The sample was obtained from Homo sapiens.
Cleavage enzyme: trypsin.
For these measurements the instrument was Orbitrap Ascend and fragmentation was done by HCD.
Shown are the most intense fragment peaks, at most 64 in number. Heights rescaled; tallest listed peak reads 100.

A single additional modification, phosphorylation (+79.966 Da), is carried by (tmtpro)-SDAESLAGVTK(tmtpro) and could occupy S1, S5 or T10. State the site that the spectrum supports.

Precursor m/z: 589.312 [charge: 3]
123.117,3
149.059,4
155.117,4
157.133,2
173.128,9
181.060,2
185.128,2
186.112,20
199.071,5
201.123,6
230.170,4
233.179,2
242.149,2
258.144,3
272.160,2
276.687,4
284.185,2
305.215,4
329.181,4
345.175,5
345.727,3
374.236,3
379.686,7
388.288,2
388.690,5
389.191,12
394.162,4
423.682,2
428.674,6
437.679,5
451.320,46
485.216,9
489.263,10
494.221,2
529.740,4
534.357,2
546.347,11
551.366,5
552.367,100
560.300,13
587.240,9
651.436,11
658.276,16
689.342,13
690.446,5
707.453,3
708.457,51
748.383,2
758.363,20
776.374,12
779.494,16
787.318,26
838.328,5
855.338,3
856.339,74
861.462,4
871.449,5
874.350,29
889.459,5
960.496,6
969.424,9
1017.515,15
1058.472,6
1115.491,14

The ions b2 at 587.240, b3 at 658.276 and b4 at 787.318 fit S1 and not S5. Compatible with y2 at 552.367, y4 at 708.457 and b5 at 874.350: S1. Not compatible: T10. Site assignment: S1 ((tmtpro)-S(ph)DAESLAGVTK(tmtpro)).

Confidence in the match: high
Peak identities:
int LA-CO 157.133
int SL-CO 173.128
int LA 185.128
int SL 201.123
int LAG 242.149
int GVT 258.144
int SLA 272.160
y2^2+ 276.687
cleaved tag 305.215
int SLAG 329.181
y4-H2O^2+ 345.727
y1 451.320
b2-H3PO4 489.263
y2-H2O 534.357
y2 552.367
b3-H3PO4 560.300
b2 587.240
y3 651.436
b3 658.276
b4-H3PO4 689.342
y4-H2O 690.446
y4 708.457
b5-H3PO4 776.374
y5 779.494
b4 787.318
b5-H2O 856.339
b5 874.350
b6-H3PO4 889.459
b7-H3PO4 960.496
b6-H2O 969.424
b8-H3PO4 1017.515
b7 1058.472
b8 1115.491